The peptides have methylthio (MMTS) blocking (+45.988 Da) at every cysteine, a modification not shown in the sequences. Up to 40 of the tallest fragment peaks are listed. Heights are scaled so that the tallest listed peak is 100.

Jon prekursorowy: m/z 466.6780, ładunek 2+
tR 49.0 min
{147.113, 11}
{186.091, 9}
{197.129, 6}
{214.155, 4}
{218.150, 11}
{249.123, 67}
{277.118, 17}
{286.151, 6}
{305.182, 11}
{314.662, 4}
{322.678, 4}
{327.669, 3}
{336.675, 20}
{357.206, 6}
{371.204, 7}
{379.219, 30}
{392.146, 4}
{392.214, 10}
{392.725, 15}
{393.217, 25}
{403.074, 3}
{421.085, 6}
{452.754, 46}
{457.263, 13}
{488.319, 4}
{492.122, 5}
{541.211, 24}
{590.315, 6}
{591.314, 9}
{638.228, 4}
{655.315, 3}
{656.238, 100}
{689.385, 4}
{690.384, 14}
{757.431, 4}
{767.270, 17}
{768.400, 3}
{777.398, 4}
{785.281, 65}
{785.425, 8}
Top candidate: FEDCSSAK
Match probability: 99%
PTMs: only the fixed ones; Molecular formula: C37H57N9O15S2; Precursor error: -0.1 ppm; Backbone bonds with an ion: 7 of 7; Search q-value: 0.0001; Species: Mus musculus; Order taken from the database: none
Marked peaks: [(656.238, "y6"), (249.123, "a2"), (785.281, "y7"), (541.211, "y5"), (277.118, "b2"), (767.270, "y7-H2O"), (147.113, "y1"), (305.182, "y3"), (218.150, "y2"), (392.214, "y4"), (638.228, "y6-H2O"), (392.146, "b3")]

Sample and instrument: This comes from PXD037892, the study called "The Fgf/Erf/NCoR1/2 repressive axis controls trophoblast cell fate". Sample organism: Mus musculus. Experimental condition: strain: TSGFP trophoblast stem cell line; material: trophoblast stem cells; genotype: Tbl1x-3xFlag overexpression; treatment: PD0325901; dose: 3 µM; extract: anti-FLAG co-immunoprecipitation of nuclear extract, on-bead digest; method: Orbitrap Fusion Lumos. The peptides come from proteins digested with trypsin. The method of fragmentation was HCD.